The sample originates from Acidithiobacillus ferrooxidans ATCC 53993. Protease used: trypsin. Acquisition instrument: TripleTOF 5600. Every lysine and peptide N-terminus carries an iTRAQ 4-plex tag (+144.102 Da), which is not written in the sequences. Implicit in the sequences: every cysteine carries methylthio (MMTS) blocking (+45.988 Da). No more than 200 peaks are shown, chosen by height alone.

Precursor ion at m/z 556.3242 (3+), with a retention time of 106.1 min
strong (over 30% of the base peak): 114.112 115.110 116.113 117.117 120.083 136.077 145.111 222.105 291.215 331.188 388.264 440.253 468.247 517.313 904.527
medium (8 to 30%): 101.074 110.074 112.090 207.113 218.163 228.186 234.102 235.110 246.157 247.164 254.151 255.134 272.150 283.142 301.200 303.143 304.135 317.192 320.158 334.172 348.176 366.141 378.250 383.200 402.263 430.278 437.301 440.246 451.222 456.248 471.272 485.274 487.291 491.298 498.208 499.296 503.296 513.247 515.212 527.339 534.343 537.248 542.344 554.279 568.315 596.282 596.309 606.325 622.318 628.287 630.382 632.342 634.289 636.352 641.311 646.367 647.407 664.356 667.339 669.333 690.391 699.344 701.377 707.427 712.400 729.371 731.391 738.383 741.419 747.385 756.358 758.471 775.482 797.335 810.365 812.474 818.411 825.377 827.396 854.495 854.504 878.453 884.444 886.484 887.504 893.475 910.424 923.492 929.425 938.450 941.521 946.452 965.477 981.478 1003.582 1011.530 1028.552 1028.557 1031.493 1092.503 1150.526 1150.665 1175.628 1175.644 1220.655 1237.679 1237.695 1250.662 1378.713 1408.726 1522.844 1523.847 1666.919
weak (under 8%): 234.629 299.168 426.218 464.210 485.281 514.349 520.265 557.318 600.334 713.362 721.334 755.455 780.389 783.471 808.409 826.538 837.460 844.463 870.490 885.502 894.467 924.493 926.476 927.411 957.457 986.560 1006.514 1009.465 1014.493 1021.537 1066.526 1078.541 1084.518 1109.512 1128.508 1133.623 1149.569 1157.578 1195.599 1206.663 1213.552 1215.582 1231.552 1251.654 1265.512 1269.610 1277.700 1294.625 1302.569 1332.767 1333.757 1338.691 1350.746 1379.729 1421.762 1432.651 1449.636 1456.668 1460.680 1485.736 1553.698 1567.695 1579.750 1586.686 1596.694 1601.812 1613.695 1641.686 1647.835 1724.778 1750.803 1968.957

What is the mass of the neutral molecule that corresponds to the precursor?
1665.951 Da, i.e. (m/z − 1.00728) × 3.

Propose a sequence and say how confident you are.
{"TALSFVEQISRK": 0.99}

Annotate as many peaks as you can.
reporter ion = 114.112, reporter ion = 115.110, reporter ion = 116.113, reporter ion = 117.117, Imm-F = 120.083, a1 = 218.163, b1 = 246.157, y1 = 291.215, b2 = 317.192, int SFV = 334.172, b3 = 430.278, int QISR = 485.281, b4-H2O = 499.296, b4 = 517.313, y3 = 534.343, b5-H2O = 646.367, y5-NH3 = 758.471, y5 = 775.482, y6-NH3 = 887.504, y6 = 904.527, y7-NH3 = 986.560, y7 = 1003.582, b9 = 1133.623, y8 = 1150.665, b10 = 1220.655, y9 = 1237.695, y10-H2O = 1332.767, y10-NH3 = 1333.757

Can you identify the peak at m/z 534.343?
The identity of the m/z 534.343 peak is y3: the last 3 residues (SRK), charge 1+.

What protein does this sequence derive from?
Small ribosomal subunit protein uS2 (rpsB, A0A2W1KH19), residues 53 to 64.